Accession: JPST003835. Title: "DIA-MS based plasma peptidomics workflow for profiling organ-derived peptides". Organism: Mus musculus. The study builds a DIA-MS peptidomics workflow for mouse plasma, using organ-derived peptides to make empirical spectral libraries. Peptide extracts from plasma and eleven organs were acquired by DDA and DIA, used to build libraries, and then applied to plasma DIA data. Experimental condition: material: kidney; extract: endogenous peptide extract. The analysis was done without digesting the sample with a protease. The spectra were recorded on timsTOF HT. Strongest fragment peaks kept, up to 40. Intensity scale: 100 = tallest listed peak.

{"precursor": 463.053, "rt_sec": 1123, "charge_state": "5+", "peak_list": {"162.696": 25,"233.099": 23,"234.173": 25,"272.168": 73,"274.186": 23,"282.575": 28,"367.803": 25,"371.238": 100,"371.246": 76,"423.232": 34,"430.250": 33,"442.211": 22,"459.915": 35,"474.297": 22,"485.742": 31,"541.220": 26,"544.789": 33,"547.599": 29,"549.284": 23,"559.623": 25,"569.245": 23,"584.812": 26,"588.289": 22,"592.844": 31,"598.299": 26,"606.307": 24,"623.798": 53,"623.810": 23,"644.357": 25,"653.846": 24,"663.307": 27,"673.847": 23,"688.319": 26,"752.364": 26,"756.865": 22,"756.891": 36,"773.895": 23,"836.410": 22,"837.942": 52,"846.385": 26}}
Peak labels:
y3 371.238
b4 430.250
y2 274.186
Rank 1: VAKMELKNQSRMQEPAVPRV, uncertain, 55%
Measured neutral mass: 2310.229 Da